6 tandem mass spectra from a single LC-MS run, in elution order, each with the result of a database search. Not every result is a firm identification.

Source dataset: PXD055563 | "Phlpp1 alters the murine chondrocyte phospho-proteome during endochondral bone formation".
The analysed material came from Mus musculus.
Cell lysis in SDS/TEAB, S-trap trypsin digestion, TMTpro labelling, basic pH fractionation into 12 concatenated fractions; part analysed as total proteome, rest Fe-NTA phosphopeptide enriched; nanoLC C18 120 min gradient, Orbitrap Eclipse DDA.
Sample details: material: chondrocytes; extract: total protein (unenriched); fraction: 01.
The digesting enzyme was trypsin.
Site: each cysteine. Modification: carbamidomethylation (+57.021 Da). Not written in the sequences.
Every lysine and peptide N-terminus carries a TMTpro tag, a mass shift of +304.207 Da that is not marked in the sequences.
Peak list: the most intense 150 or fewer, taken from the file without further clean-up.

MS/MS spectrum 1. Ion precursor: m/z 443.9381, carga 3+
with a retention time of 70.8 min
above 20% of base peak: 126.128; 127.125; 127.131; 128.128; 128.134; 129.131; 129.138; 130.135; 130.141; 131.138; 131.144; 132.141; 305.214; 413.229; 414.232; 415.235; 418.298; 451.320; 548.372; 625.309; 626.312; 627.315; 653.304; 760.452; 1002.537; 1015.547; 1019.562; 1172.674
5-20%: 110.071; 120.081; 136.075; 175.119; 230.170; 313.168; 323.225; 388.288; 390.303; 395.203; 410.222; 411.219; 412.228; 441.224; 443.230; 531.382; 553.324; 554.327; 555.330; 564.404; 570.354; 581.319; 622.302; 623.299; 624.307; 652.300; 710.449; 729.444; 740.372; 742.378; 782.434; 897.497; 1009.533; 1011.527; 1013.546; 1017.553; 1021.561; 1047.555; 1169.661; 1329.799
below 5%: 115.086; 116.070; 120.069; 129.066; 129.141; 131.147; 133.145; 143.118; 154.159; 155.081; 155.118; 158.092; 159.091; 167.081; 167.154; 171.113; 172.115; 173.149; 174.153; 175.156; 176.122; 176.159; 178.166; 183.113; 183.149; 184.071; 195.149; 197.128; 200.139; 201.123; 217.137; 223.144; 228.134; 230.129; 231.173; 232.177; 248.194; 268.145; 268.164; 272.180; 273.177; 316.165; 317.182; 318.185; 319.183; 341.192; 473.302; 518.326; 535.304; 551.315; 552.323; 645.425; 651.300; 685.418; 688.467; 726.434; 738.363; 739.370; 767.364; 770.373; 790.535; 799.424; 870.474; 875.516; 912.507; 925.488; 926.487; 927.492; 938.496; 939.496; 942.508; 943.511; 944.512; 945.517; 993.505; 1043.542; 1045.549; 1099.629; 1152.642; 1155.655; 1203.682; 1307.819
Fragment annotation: {"451.320": "y1 +K", "548.372": "y2 +P", "799.424": "y5 +GGD(na)", "912.507": "y6 +L", "418.298": "b1 +I", "531.382": "b2 +L", "645.425": "b4 +GG", "782.434": "b5 +D(na)", "390.303": "a1", "1329.799": "p", "305.214": "whole tag", "126.128": "tag reporter", "127.125": "tag reporter", "127.131": "tag reporter", "128.128": "tag reporter", "128.134": "tag reporter", "129.131": "tag reporter", "129.138": "tag reporter", "129.141": "tag reporter", "130.135": "tag reporter", "130.141": "tag reporter", "131.138": "tag reporter", "131.144": "tag reporter", "131.147": "tag reporter", "132.141": "tag reporter", "133.145": "tag reporter"}
Candidates, best first:
1) ILGGDPK plus a sodium ion in place of a proton (+21.982 Da), site not determined 40%
2) something unlisted 60%

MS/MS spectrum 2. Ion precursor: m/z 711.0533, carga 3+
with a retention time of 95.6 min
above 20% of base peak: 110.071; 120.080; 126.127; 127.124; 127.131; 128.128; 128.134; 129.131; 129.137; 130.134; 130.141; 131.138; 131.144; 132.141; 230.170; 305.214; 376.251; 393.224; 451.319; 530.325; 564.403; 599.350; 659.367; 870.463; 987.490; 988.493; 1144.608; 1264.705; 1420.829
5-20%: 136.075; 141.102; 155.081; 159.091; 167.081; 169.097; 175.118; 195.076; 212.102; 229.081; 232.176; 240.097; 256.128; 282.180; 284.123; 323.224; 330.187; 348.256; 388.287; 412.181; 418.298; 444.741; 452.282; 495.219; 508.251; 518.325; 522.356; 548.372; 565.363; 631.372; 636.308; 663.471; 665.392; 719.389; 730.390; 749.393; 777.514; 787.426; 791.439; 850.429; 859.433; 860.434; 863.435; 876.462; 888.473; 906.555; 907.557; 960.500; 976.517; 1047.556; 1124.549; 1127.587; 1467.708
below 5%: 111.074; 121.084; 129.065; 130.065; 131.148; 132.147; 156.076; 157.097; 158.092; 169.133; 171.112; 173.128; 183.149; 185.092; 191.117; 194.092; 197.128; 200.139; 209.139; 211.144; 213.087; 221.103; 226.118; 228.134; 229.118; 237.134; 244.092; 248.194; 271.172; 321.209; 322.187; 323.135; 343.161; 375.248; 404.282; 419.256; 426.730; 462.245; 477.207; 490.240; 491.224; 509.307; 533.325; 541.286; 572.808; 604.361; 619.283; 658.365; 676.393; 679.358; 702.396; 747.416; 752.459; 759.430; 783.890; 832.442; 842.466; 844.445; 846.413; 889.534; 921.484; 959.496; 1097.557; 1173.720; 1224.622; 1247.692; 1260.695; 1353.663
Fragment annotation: {"175.118": "y1 +R", "322.187": "y2 +F", "393.224": "y3 +A", "508.251": "y4 +N(deam)", "636.308": "y5 +Q", "749.393": "y6 +L", "863.435": "y7 +N", "976.517": "y8 +L", "1047.556": "y9 +A", "1144.608": "y10 +P", "572.808": "y10++", "376.251": "b1 +A", "530.325": "b3 +PG", "659.367": "b4 +E", "787.426": "b5 +Q", "888.473": "b6 +T", "158.092": "y1-NH3", "490.240": "y4-H2O", "491.224": "y4-NH3", "619.283": "y5-NH3", "846.413": "y7-NH3", "959.496": "y8-NH3", "1127.587": "y10-NH3", "870.463": "b6-H2O", "348.256": "a1", "631.372": "a4", "759.430": "a5", "141.102": "int PA-CO", "155.081": "int PG", "169.097": "int PA", "169.133": "int VP-CO", "197.128": "int VP", "200.139": "int LN-CO", "228.134": "int LN", "244.092": "int QN(deam)", "282.180": "int PAL", "284.123": "int PGE", "412.181": "int PGEQ", "509.307": "int PALNL", "120.080": "imm(F)", "305.214": "whole tag", "126.127": "tag reporter", "127.124": "tag reporter", "127.131": "tag reporter", "128.128": "tag reporter", "128.134": "tag reporter", "129.131": "tag reporter", "129.137": "tag reporter", "130.134": "tag reporter", "130.141": "tag reporter", "131.138": "tag reporter", "131.144": "tag reporter", "131.148": "tag reporter", "132.141": "tag reporter", "132.147": "tag reporter", "121.084": "imm(F) isotope"}
Candidates, best first:
1) APGEQTVPALNLQN(deam)AFR 99%
Precursor mass error: -0.6 ppm
Bonds covered: 15 of 16

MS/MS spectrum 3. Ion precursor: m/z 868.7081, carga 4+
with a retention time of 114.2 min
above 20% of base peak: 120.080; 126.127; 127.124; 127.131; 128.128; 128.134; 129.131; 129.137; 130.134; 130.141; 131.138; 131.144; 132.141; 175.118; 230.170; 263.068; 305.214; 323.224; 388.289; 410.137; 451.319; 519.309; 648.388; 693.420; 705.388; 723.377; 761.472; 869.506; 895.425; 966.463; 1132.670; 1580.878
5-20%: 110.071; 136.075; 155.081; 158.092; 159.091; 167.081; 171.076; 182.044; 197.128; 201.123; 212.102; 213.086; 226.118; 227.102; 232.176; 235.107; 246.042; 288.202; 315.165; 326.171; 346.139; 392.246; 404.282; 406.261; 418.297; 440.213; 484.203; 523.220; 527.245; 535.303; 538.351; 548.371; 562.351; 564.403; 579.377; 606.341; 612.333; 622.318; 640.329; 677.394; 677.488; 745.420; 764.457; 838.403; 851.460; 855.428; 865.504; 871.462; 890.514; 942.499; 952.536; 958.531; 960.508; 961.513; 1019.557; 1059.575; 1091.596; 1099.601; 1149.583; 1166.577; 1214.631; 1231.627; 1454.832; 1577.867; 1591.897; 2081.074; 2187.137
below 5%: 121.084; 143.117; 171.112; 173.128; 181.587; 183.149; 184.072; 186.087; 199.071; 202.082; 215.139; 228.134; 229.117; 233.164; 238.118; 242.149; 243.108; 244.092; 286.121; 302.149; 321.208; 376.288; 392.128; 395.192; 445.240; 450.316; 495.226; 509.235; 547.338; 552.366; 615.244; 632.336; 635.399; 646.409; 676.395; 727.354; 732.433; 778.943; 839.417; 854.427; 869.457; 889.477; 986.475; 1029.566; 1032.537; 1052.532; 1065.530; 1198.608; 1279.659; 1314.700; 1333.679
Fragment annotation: {"451.319": "y1 +K", "552.366": "y2 +T", "1454.832": "y7", "406.261": "b1 +T", "535.303": "b2 +E", "648.388": "b3 +I", "761.472": "b4 +I", "890.514": "b5 +E", "1019.557": "b6 +E", "120.080": "imm(F)", "305.214": "whole tag", "126.127": "tag reporter", "127.124": "tag reporter", "127.131": "tag reporter", "128.128": "tag reporter", "128.134": "tag reporter", "129.131": "tag reporter", "129.137": "tag reporter", "130.134": "tag reporter", "130.141": "tag reporter", "131.138": "tag reporter", "131.144": "tag reporter", "132.141": "tag reporter", "121.084": "imm(F) isotope"}
Candidates, best first:
1) TEIIEEAFPGMFMDTPEDEKTK via the M+1 peak 80%
2) something unlisted 20%

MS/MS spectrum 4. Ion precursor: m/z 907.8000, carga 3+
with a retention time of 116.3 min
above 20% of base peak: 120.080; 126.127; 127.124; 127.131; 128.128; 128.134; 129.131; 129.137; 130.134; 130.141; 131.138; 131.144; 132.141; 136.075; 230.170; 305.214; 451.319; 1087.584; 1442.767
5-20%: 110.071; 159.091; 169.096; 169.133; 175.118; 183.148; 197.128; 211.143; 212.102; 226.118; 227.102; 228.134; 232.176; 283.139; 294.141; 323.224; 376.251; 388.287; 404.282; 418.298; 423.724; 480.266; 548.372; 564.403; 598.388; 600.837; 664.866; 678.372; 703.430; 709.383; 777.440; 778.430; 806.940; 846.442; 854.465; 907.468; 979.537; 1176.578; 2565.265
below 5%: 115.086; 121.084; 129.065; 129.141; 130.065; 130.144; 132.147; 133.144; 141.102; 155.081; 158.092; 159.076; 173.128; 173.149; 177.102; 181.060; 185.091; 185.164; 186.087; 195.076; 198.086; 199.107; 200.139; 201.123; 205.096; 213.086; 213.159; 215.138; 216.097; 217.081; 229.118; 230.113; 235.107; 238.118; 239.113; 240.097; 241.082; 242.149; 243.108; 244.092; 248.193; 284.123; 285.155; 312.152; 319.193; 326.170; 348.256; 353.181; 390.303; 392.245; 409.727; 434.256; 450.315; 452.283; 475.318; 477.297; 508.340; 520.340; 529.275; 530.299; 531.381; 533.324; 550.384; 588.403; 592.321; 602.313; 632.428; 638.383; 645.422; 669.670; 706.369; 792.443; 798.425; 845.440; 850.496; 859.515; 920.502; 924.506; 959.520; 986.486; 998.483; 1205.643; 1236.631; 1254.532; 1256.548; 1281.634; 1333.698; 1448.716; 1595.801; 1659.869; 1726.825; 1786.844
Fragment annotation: {"451.319": "y1 +K", "598.388": "y2 +F", "1205.643": "y7", "1333.698": "y8 +Q", "1448.716": "y9 +D", "1595.801": "y10 +F", "1726.825": "y11 +M", "376.251": "b1 +A", "477.297": "b2 +T", "678.372": "b4 +SN", "777.440": "b5 +V", "924.506": "b6 +F", "348.256": "a1", "120.080": "imm(F)", "305.214": "whole tag", "126.127": "tag reporter", "127.124": "tag reporter", "127.131": "tag reporter", "128.128": "tag reporter", "128.134": "tag reporter", "129.131": "tag reporter", "129.137": "tag reporter", "129.141": "tag reporter", "130.134": "tag reporter", "130.141": "tag reporter", "130.144": "tag reporter", "131.138": "tag reporter", "131.144": "tag reporter", "132.141": "tag reporter", "132.147": "tag reporter", "133.144": "tag reporter", "121.084": "imm(F) isotope"}
Candidates, best first:
1) ATSNVFAMFDQSQIQEFK and a sodium ion in place of a proton (+21.982 Da), position not fixed by the fragments 90%

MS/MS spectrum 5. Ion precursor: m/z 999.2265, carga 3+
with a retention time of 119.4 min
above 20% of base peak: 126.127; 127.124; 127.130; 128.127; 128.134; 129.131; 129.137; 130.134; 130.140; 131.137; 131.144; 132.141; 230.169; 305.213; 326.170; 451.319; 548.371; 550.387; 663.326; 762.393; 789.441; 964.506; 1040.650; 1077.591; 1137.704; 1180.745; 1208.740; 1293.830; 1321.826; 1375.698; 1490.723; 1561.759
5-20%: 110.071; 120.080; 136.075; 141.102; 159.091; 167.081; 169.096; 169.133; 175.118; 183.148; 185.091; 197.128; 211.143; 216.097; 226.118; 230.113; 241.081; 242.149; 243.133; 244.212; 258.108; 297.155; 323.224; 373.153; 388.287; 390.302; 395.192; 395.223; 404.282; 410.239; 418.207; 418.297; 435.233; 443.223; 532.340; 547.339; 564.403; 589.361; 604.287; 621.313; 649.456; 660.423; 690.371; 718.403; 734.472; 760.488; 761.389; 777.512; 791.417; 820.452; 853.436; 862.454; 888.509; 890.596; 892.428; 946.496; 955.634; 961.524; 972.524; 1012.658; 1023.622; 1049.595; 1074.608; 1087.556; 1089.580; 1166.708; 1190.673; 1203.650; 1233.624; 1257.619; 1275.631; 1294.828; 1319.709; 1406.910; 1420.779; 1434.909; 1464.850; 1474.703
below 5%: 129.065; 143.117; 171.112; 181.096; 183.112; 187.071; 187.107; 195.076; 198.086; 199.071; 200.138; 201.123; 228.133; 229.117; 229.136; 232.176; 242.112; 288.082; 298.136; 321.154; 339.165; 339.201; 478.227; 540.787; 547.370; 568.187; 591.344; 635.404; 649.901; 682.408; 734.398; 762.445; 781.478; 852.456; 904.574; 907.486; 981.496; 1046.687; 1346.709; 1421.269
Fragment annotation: {"175.118": "y1 +R", "435.233": "y3 +PY", "621.313": "y4 +W", "791.417": "y6 +AV", "862.454": "y7 +A", "961.524": "y8 +V", "1074.608": "y9 +L", "1203.650": "y10 +E", "1375.698": "y12 +GD", "1490.723": "y13 +N(deam)", "1561.759": "y14 +A", "418.297": "b1 +L", "1040.650": "b8", "1137.704": "b9 +P", "1208.740": "b10 +A", "1321.826": "b11 +L", "1434.909": "b12 +I", "321.154": "y2-NH3", "418.207": "y3-NH3", "604.287": "y4-NH3", "1023.622": "b8-NH3", "390.302": "a1", "1012.658": "a8", "1180.745": "a10", "1293.830": "a11", "1406.910": "a12", "226.118": "int AGP", "242.149": "int GLA", "288.082": "int N(deam)GD", "297.155": "int AAGP", "339.201": "int PGLA", "410.239": "int PGLAA", "136.075": "imm(Y)", "159.091": "imm(W)", "305.213": "whole tag", "126.127": "tag reporter", "127.124": "tag reporter", "127.130": "tag reporter", "128.127": "tag reporter", "128.134": "tag reporter", "129.131": "tag reporter", "129.137": "tag reporter", "130.134": "tag reporter", "130.140": "tag reporter", "131.137": "tag reporter", "131.144": "tag reporter", "132.141": "tag reporter", "1294.828": "a11 isotope"}
Candidates, best first:
1) LRPGLAAGPALIAN(deam)GDELVAAVWPYR 90%
Precursor mass error: -1.3 ppm
Bonds covered: 16 of 25

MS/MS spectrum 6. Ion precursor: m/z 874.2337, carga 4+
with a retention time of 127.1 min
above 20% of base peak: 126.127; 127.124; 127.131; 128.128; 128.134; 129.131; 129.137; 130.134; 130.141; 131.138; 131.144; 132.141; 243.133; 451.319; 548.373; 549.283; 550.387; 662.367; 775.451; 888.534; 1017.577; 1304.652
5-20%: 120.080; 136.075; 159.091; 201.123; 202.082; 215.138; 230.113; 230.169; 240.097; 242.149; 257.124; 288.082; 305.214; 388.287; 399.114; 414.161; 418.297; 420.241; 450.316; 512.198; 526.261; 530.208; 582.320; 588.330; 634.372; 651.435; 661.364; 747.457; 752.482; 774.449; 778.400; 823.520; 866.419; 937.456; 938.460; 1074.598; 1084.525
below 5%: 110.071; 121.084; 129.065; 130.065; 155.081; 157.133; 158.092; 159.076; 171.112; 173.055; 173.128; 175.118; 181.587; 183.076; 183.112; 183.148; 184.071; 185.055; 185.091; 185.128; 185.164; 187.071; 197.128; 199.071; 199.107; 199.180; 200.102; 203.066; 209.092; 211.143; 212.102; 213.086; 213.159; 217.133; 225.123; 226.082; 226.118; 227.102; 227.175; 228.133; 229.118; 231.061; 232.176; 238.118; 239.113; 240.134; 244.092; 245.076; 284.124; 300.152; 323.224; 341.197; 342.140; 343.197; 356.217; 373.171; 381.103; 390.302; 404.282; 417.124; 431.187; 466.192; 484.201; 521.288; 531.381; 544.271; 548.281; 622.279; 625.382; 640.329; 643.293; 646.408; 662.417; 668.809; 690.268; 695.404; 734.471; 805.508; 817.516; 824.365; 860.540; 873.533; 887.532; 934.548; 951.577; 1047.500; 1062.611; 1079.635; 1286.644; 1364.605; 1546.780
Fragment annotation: {"451.319": "y1 +K", "550.387": "y2 +V", "651.435": "y3 +T", "752.482": "y4 +T", "823.520": "y5 +A", "951.577": "y6 +Q", "1079.635": "y7 +Q", "420.241": "b1 +D", "549.283": "b2 +E", "662.367": "b3 +L", "775.451": "b4 +I", "888.534": "b5 +L", "1017.577": "b6 +E", "1074.598": "b7 +G", "1304.652": "b9 +N(deam)D", "1546.780": "b11 +IE", "734.471": "y4-H2O", "805.508": "y5-H2O", "934.548": "y6-NH3", "1062.611": "y7-NH3", "1286.644": "b9-H2O", "521.288": "a2", "634.372": "a3", "747.457": "a4", "860.540": "a5", "157.133": "int AL-CO", "159.076": "int SA", "173.055": "int GN(deam)", "173.128": "int TV-CO", "183.112": "int TV-H2O", "184.071": "int SN-H2O", "185.128": "int AL", "185.164": "int LV-CO", "187.071": "int EG", "199.180": "int LI-CO", "200.102": "int QA", "201.123": "int TV", "202.082": "int SN", "203.066": "int N(deam)D-CO", "212.102": "int SAA-H2O", "213.159": "int LV", "215.138": "int EL-CO", "225.123": "int EL-H2O", "227.175": "int LI", "229.118": "int DI", "230.113": "int SAA", "231.061": "int N(deam)D", "242.149": "int IQ", "243.133": "int EL", "257.124": "int QQ", "288.082": "int GN(deam)D", "300.152": "int LEG", "343.197": "int SAAL", "356.217": "int ELI", "417.124": "int EGN(deam)D", "305.214": "whole tag", "126.127": "tag reporter", "127.124": "tag reporter", "127.131": "tag reporter", "128.128": "tag reporter", "128.134": "tag reporter", "129.131": "tag reporter", "129.137": "tag reporter", "130.134": "tag reporter", "130.141": "tag reporter", "131.138": "tag reporter", "131.144": "tag reporter", "132.141": "tag reporter"}
Candidates, best first:
1) DELILEGN(deam)DIELVSNSAALIQQATTVK 95%
Precursor mass error: -0.1 ppm
Bonds covered: 16 of 26